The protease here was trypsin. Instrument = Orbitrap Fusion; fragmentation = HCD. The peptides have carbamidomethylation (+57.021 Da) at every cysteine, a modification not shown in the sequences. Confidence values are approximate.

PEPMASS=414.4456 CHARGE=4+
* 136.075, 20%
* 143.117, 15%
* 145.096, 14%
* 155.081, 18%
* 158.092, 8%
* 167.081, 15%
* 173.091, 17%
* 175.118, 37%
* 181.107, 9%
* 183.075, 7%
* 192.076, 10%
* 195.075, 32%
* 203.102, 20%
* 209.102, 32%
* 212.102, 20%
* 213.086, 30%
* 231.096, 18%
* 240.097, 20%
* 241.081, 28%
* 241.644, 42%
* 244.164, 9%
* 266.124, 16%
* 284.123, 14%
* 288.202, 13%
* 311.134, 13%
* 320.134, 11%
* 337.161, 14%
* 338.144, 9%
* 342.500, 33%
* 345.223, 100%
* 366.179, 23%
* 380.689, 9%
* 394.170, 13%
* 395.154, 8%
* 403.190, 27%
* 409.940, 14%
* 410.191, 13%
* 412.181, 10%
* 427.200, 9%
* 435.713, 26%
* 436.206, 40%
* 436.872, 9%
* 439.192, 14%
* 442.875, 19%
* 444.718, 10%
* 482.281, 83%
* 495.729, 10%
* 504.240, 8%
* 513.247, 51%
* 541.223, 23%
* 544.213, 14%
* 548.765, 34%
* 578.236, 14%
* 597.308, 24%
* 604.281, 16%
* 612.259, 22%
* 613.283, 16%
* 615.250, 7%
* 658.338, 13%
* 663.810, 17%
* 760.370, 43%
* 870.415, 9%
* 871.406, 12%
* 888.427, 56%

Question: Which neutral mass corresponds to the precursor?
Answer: It comes to 1653.753 Da, via (m/z − 1.00728) × 4.

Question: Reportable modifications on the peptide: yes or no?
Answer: No, none.

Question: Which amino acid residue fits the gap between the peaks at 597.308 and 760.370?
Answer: Here the gap is 163.062, a match for tyrosine (Y) with its residue mass of 163.063.

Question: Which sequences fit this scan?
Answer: QEATEAHQYDHGLR - high, 99%

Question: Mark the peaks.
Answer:
136.075: imm(Y)
145.096: int. AT-CO
155.081: int. AT-H2O
158.092: y1-NH3
173.091: int. AT
175.118: y1
181.107: int. AH-CO
203.102: int. TE-CO
209.102: int. AH
213.086: int. TE-H2O
231.096: int. TE
240.097: b2-H2O
241.081: b2-NH3
241.644: y4(2+)
266.124: int. HQ
288.202: y2
311.134: b3-H2O
320.134: int. EAH-H2O
337.161: int. AHQ
338.144: int. EAH
342.500: y8(3+)
345.223: y3
366.179: y9(3+)
380.689: y6(2+)
409.940: parent-H2O(4+)
410.191: parent-NH3(4+)
412.181: b4-H2O
435.713: y7-H2O(2+)
436.206: y7-NH3(2+)
439.192: b8-H2O(2+)
442.875: y11(3+)
444.718: y7(2+)
482.281: y4
504.240: y8-H2O(2+)
513.247: y8(2+)
541.223: b5-H2O
544.213: int. HQYD
548.765: y9(2+)
578.236: b10-H2O(2+)
597.308: y5
604.281: y10-H2O(2+)
612.259: b6-H2O
613.283: y10(2+)
663.810: y11(2+)
760.370: y6
870.415: y7-H2O
871.406: y7-NH3
888.427: y7

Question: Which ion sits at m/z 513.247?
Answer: The peak at m/z 513.247 is the ion y8(2+), which here means the last 8 residues (HQYDHGLR), charge 2+.

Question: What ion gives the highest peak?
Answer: Peak m/z 345.223 -> y3: the last 3 residues (GLR), charge 1+.

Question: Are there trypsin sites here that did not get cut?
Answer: Count: 0.